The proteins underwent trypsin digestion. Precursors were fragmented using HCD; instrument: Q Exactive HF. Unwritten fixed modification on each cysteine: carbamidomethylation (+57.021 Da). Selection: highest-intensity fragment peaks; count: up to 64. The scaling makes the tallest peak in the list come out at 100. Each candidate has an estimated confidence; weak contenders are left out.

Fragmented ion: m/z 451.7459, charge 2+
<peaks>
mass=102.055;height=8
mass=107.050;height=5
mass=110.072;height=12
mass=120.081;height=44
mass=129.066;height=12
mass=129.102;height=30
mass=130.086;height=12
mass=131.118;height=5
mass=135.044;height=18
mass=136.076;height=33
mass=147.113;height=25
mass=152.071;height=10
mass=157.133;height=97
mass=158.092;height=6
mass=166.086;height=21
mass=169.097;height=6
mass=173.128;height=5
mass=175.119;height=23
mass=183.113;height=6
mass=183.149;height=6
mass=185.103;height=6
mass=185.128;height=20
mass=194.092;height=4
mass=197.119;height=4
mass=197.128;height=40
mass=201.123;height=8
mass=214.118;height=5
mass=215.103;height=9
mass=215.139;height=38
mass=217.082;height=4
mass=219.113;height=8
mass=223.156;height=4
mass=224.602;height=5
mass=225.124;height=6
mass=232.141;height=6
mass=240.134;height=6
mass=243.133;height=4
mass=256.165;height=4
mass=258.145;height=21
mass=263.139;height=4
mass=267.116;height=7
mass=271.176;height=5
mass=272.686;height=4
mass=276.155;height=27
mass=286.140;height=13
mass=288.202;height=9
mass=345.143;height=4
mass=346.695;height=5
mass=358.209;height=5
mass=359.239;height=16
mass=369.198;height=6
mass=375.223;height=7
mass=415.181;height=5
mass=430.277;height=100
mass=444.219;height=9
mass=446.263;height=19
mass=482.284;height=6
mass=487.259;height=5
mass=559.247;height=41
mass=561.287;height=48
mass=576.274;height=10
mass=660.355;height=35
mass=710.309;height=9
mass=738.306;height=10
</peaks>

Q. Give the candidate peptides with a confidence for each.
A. EIVDAVEK
Confidence: 0.99

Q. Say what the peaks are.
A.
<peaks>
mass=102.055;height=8 a1+
mass=107.050;height=5 none
mass=110.072;height=12 none
mass=120.081;height=44 none
mass=129.066;height=12 none
mass=129.102;height=30 y1-H2O+
mass=130.086;height=12 y1-NH3+
mass=131.118;height=5 none
mass=135.044;height=18 none
mass=136.076;height=33 none
mass=147.113;height=25 y1+
mass=152.071;height=10 none
mass=157.133;height=97 none
mass=158.092;height=6 none
mass=166.086;height=21 none
mass=169.097;height=6 none
mass=173.128;height=5 none
mass=175.119;height=23 none
mass=183.113;height=6 none
mass=183.149;height=6 none
mass=185.103;height=6 none
mass=185.128;height=20 none
mass=194.092;height=4 none
mass=197.119;height=4 none
mass=197.128;height=40 none
mass=201.123;height=8 none
mass=214.118;height=5 none
mass=215.103;height=9 none
mass=215.139;height=38 a2+
mass=217.082;height=4 none
mass=219.113;height=8 none
mass=223.156;height=4 none
mass=224.602;height=5 none
mass=225.124;height=6 b2-H2O+
mass=232.141;height=6 none
mass=240.134;height=6 none
mass=243.133;height=4 b2+
mass=256.165;height=4 none
mass=258.145;height=21 y2-H2O+
mass=263.139;height=4 none
mass=267.116;height=7 none
mass=271.176;height=5 none
mass=272.686;height=4 none
mass=276.155;height=27 y2+
mass=286.140;height=13 VDA internal
mass=288.202;height=9 none
mass=345.143;height=4 none
mass=346.695;height=5 none
mass=358.209;height=5 none
mass=359.239;height=16 none
mass=369.198;height=6 none
mass=375.223;height=7 y3+
mass=415.181;height=5 DAVE internal
mass=430.277;height=100 none
mass=444.219;height=9 none
mass=446.263;height=19 y4+
mass=482.284;height=6 none
mass=487.259;height=5 none
mass=559.247;height=41 none
mass=561.287;height=48 y5+
mass=576.274;height=10 none
mass=660.355;height=35 y6+
mass=710.309;height=9 none
mass=738.306;height=10 none
</peaks>

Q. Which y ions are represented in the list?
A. y1, y2, y3, y4, y5 and y6.

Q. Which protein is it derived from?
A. SLH domain-containing protein (Q9FHB9, Arabidopsis thaliana), residues 521 to 528; it is shared, with other genes numbering 5.

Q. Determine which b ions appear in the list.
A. b2.

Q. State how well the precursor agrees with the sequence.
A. Calculated m/z 451.7451 implies an error of +1.8 ppm.